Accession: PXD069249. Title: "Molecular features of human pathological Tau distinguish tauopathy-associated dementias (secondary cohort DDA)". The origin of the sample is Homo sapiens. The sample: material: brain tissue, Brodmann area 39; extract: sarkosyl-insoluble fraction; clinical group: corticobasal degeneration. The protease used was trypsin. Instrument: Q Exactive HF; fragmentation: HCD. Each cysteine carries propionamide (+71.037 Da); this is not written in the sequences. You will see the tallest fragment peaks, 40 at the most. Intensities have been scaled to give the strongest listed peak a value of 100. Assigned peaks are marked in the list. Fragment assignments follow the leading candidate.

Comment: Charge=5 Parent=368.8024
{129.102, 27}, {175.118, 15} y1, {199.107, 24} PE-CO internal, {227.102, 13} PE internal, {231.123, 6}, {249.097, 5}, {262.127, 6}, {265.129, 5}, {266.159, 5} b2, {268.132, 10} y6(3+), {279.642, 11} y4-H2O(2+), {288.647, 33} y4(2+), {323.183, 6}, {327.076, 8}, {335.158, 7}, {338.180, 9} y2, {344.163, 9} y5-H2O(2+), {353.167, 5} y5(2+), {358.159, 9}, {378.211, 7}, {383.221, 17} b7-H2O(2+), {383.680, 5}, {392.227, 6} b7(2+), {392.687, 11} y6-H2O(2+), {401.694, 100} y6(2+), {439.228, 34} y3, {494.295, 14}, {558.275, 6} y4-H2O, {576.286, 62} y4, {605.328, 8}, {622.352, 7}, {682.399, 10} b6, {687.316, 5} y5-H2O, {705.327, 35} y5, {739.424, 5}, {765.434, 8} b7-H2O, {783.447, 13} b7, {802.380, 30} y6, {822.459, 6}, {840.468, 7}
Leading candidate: KHVLFGTVGVPEHTYR
Match probability: 99%
Calculated monoisotopic mass: 1838.9792 Da
Mass error: -1.9 ppm
Explained intensity: 77%
Protein match: Thy-1 membrane glycoprotein (THY1, P04216)
Residues: 60-75
Species: Homo sapiens